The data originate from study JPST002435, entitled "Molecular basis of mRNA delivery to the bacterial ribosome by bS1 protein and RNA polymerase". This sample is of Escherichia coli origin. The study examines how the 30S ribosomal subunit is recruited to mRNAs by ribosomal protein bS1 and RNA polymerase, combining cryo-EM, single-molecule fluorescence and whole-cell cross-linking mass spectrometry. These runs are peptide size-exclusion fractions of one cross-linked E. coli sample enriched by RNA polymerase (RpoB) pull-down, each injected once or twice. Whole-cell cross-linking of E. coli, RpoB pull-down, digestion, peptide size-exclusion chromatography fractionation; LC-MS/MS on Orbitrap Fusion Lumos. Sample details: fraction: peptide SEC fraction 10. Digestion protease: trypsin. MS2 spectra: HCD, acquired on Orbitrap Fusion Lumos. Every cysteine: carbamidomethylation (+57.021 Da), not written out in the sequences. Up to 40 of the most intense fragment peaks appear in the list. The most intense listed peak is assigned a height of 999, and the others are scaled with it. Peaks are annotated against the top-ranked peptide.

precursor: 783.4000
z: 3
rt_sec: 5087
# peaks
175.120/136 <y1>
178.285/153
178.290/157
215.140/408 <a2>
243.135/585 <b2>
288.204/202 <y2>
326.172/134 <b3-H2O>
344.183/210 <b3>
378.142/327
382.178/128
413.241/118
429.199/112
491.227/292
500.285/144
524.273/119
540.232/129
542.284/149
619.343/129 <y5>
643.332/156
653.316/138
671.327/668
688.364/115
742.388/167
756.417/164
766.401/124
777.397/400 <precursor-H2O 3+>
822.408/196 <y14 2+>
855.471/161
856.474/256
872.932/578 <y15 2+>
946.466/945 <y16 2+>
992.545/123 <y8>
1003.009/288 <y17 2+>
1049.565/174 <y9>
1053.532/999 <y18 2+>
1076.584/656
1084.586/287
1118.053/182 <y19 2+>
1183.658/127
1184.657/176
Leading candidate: IETLFTNDLDHGPYISE[+14.0157]TLR
Est. probability: 0.80
Lower-ranked matches: anything else [0.20]
Observed mass: 2347.178 Da